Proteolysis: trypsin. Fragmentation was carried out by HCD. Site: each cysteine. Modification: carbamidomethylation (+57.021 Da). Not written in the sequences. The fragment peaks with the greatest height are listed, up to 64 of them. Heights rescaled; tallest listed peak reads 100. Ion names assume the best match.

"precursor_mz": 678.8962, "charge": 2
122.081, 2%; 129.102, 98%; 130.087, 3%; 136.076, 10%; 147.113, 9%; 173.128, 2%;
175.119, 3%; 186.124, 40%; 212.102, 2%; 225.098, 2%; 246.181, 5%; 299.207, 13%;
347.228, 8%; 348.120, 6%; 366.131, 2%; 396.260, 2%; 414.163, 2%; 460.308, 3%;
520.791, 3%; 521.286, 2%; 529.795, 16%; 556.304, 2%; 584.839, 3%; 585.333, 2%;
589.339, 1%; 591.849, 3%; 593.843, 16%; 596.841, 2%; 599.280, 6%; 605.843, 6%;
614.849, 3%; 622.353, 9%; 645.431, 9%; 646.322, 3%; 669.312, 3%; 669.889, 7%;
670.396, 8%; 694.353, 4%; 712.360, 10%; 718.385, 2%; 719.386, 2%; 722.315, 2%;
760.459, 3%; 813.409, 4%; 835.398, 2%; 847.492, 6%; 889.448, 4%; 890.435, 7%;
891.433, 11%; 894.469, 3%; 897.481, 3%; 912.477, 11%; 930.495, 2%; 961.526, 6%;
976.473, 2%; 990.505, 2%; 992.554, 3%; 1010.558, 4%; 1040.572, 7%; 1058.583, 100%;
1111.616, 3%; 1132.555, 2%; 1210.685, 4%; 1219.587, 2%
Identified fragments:
ion	m/z
y1 +K	147.113
y2 +V	246.181
y3 +T	347.228
y4 +I	460.308
y6 +GK	645.431
y7 +D	760.459
y8 +S	847.492
y9 +N	961.526
y10 +P	1058.583
y10^2+	529.795
y11^2+ +K	593.843
y12^2+ +G	622.353
b3 +LGK	299.207
b4 +P	396.260
b7 +NSD	712.360
b9 +GK	897.481
b10 +I	1010.558
b11 +T	1111.616
b11^2+	556.304
b12 +V	1210.685
b12^2+	605.843
y1-H2O	129.102
y1-NH3	130.087
y10-H2O	1040.572
y10-H2O^2+	520.791
y10-NH3^2+	521.286
y11-H2O^2+	584.839
y11-NH3^2+	585.333
b7-H2O	694.353
b10-H2O	992.554
b12-H2O^2+	596.841
parent-H2O^2+	669.889
int(GK)	186.124
int(PN)	212.102
int(PNSD)	414.163
int(PNSDGK)	599.280
parent-H2O^2+ isotope	670.396
Call: LGKPNSDGKITVK
Probability correct: 0.99
Formula: C59H105N17O19
Theoretical neutral mass: 1355.7773 Da
Error: +0.4 ppm
Bond coverage: 11 of 12
Observed mass: 1355.778 Da